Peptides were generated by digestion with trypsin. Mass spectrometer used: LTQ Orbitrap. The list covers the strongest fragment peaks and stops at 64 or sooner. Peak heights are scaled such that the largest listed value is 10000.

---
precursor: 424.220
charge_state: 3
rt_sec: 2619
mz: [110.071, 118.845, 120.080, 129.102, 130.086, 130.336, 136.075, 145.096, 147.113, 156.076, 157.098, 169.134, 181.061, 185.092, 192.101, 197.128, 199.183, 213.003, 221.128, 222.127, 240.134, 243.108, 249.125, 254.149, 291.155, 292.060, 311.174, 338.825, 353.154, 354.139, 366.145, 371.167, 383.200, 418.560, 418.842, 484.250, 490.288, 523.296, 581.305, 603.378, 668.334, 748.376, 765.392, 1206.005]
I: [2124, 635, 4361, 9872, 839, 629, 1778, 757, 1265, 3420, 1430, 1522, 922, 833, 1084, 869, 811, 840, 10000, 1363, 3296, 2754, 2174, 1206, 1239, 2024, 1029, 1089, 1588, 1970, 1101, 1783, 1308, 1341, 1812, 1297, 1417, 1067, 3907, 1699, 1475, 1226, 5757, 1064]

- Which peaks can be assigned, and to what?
  156.076 is y1 +H; 243.108 is y2 +S; 371.167 is y3 +Q; 484.250 is y4 +I; 581.305 is y5 +P; 291.155 is y5++; 668.334 is y6 +S; 765.392 is y7 +P; 383.200 is y7++; 249.125 is b2 +TF; 353.154 is y3-H2O; 354.139 is y3-NH3; 221.128 is a2; 157.098 is internal PS-CO; 185.092 is internal PS; 110.071 is H immonium; 120.080 is F immonium

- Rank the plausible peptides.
  TFEKPSPIQSH (prob. 99%)